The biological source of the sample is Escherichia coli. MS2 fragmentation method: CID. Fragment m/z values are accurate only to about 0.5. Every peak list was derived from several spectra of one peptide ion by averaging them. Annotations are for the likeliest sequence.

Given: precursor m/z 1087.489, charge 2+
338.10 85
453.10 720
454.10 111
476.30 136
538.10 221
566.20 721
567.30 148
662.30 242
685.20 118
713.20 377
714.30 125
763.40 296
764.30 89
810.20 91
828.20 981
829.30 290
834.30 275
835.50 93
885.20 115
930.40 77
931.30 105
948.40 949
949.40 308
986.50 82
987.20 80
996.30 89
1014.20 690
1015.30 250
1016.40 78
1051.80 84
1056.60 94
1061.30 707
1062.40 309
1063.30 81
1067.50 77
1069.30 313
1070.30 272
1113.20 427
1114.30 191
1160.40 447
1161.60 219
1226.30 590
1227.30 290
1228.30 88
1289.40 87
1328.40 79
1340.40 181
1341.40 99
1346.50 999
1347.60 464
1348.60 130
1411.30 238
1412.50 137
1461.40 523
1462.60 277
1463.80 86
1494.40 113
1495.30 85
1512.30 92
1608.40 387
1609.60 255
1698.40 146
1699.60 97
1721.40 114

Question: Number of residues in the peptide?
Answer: A total of 20 residues.

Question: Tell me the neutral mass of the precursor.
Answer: 2172.963 Da; that is (m/z − 1.00728) times 2.

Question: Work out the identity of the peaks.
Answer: 476.30 [y4], 662.30 [y6 +GE], 763.40 [y7 +T], 834.30 [y8 +A], 948.40 [y9 +N], 1061.30 [y10 +I], 1160.40 [y11 +V], 1289.40 [y12 +E], 1346.50 [y13 +G], 1461.40 [y14 +D], 1608.40 [y15 +F], 987.20 [y18^2 +HDL], 338.10 [b3 +C(+39.99)GH], 453.10 [b4 +D], 566.20 [b5 +L], 713.20 [b6 +F], 828.20 [b7 +D], 885.20 [b8 +G], 1014.20 [b9 +E], 1113.20 [b10 +V], 1226.30 [b11 +I], 1340.40 [b12 +N], 1411.30 [b13 +A], 1512.30 [b14 +T], 1698.40 [b16 +GE], 930.40 [y9-18], 931.30 [y9-17], 1328.40 [y13-18], 810.20 [b7-18], 996.30 [b9-18], 1494.40 [b14-18], 538.10 [a5], 685.20 [a6], 454.10 [b4 isotope], 567.30 [b5 isotope], 714.30 [b6 isotope], 764.30 [y7 isotope], 829.30 [b7 isotope], 949.40 [y9 isotope], 1015.30 [b9 isotope], 1062.40 [y10 isotope], 1114.30 [b10 isotope], 1161.60 [y11 isotope], 1227.30 [b11 isotope], 1341.40 [b12 isotope], 1347.60 [y13 isotope], 1412.50 [b13 isotope], 1462.60 [y14 isotope], 1495.30 [b14-18 isotope], 1609.60 [y15 isotope], 1699.60 [b16 isotope]

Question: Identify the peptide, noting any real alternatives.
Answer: C(+39.99)GHDLFDGEVINATGETLDK
Probability: 99%

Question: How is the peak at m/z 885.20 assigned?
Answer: At m/z 885.20: b8, corresponding to the first 8 residues (CGHDLFDG), charge 1+.

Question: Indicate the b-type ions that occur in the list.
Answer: b3, b4, b5, b6, b7, b8, b9, b10, b11, b12, b13, b14 and b16.

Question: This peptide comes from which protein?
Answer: Thioredoxin 2 (trxC, P0AGG4), residues 28 to 47.

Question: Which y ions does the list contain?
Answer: y4, y6, y7, y8, y9, y10, y11, y12, y13, y14, y15 and y18.